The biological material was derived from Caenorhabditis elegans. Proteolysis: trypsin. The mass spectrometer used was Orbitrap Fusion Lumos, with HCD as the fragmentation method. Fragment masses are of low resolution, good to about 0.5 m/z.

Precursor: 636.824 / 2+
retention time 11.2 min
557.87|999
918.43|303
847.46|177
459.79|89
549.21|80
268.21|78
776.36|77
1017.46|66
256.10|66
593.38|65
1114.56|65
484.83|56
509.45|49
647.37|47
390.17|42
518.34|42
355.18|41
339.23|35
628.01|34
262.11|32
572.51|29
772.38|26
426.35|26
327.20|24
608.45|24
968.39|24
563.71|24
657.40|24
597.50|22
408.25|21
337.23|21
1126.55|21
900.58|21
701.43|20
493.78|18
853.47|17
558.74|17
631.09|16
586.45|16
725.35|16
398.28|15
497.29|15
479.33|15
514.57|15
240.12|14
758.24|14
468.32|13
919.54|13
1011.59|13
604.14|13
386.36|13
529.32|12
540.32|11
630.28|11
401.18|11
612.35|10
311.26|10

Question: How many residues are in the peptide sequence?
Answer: 12 amino acid residues.

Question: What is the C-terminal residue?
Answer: Glutamine [Q].

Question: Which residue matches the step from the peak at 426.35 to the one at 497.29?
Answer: Measured gap 70.94 versus residue mass 71.04: a match to alanine (A).

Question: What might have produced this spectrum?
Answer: SAPVAAEEKKDQ
Conf.: confident, 99%

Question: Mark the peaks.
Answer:
  557.87 y10 2+
  918.43 y8
  847.46 y7
  459.79 y8 2+
  549.21 y10-H2O 2+ or y10-NH3 2+
  776.36 y6
  1017.46 y9
  256.10 b3
  593.38 y11 2+
  1114.56 y10
  509.45 y9 2+
  647.37 y5
  390.17 y3
  518.34 y4
  355.18 b4
  262.11 y2
  426.35 b5
  327.20 a4
  408.25 b5-H2O
  337.23 b4-H2O
  1126.55 b11
  497.29 b6
  919.54 y8 isotope

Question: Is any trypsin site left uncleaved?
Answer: 2, after K9 and K10.

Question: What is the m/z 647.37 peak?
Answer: Peak m/z 647.37 -> y5: the last 5 residues (EKKDQ), charge 1+.

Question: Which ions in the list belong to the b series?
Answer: b3, b4, b5, b6 and b11.